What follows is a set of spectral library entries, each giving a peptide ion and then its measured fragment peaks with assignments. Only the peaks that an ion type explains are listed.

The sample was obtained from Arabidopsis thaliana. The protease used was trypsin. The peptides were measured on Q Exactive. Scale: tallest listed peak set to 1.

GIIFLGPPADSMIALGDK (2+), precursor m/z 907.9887
143.118:0.043 [a2]  147.113:0.029 [y1]  155.081:0.034 [internal-GP]
171.113:0.057 [b2]  233.164:0.083 [internal-IF-CO]  261.161:0.094 [internal-IF]
284.194:0.352 [b3]  318.181:0.112 [internal-FLG]  319.159:0.042 [y3]
403.270:0.131 [a4]  431.265:0.222 [b4]  503.284:0.101 [y5]
516.353:0.063 [a5]  544.349:0.051 [b5]  559.279:0.038 [y11^2]
607.807:0.469 [y12^2]  616.365:0.022 [y6]  636.321:0.021 [y13^2]
834.433:0.120 [y8]  949.453:0.045 [y9]  1020.504:0.050 [y10]
1117.551:0.198 [y11]  1196.597:0.038 [y12-H2O]  1214.607:0.795 [y12]
1253.608:0.029 [y13-H2O]  1271.626:1.000 [y13]  1384.705:0.193 [y14]
1531.776:0.095 [y15]
Estimated probability: 99%